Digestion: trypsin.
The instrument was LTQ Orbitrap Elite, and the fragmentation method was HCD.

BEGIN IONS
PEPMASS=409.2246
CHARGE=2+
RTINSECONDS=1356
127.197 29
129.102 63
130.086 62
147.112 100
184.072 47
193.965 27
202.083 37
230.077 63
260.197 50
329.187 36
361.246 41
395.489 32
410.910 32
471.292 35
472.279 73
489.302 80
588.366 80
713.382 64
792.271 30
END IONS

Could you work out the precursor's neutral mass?
The m/z less the proton mass (1.00728), all multiplied by 2, is 816.435 Da.

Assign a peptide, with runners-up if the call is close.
{"NDVQTLK": "99%"}

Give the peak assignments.
147.112 = y1; 260.197 = y2; 361.246 = y3; 489.302 = y4; 588.366 = y5; 230.077 = b2; 129.102 = y1-H2O; 130.086 = y1-NH3; 471.292 = y4-H2O; 472.279 = y4-NH3; 202.083 = a2

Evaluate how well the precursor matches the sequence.
The mass error is +0.6 ppm, as the calculated m/z is 409.2243.

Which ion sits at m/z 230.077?
At m/z 230.077 the ion is b2, which denotes the first 2 residues (ND), charge 1+.